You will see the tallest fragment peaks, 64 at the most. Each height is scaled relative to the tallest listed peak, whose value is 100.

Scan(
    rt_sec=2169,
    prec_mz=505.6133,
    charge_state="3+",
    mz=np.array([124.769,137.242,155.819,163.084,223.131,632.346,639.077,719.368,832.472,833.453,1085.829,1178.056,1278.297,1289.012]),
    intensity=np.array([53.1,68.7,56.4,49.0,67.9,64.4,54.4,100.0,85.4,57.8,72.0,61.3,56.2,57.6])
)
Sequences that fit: {"ELGVNVALSEVWAK": "possible"}
Fragment matches:
719.368 → y6
832.472 → y7
632.346 → y5

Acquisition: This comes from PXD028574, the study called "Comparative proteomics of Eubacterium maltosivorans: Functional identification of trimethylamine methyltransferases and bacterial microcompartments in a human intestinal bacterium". Species sampled: Eubacterium maltosivorans. Experimental condition: material: cells; medium: basal medium with 2.5 g/L peptone and 2.5 g/L yeast extract; time: late exponential phase. Digestion: trypsin. Note that the data were acquired on Orbitrap Exploris 480 with HCD fragmentation.